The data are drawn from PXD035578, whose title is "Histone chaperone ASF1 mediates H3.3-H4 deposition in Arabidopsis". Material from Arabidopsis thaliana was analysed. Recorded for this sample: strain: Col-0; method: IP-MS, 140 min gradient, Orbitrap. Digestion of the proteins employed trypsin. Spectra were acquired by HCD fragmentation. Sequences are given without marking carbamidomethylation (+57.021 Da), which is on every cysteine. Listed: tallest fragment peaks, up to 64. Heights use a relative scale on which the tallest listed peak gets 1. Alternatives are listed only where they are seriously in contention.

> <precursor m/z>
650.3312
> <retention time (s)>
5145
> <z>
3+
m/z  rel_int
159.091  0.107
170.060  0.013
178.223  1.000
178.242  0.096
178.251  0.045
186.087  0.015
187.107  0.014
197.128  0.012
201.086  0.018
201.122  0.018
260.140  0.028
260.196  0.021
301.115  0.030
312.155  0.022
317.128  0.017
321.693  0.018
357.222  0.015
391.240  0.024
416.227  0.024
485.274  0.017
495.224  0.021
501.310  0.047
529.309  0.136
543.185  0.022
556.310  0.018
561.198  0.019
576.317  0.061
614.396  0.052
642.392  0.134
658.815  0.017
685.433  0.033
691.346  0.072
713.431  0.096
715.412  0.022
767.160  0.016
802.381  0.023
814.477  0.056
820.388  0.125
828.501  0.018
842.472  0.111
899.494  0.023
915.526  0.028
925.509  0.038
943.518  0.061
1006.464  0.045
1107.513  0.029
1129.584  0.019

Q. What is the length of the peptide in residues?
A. The peptide is 17 residues long.

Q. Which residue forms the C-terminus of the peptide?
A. K (lysine).

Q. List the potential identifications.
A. RTGTIIAETWEDGQMLK
Assignment confidence: 0.99

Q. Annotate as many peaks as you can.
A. b5+ (529.31); b6+ (642.39); y7+ (820.39); b8+ (842.47); Imm-W (159.09); b7+ (713.43); y6+ (691.35); b9+ (943.52); y5+ (576.32); a8+ (814.48); a6+ (614.40); y8+ (1006.46); b9-H2O+ (925.51); a7+ (685.43); int DGQ (301.12); y9+ (1107.51); a9+ (915.53); b4+ (416.23); y3+ (391.24); y7-H2O+ (802.38); y2+ (260.20); y8-NH3++ (495.22); int AE (201.09); int GQM (317.13); int GQ (186.09); b7++ (357.22)

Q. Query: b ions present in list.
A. b4, b5, b6, b7, b8 and b9.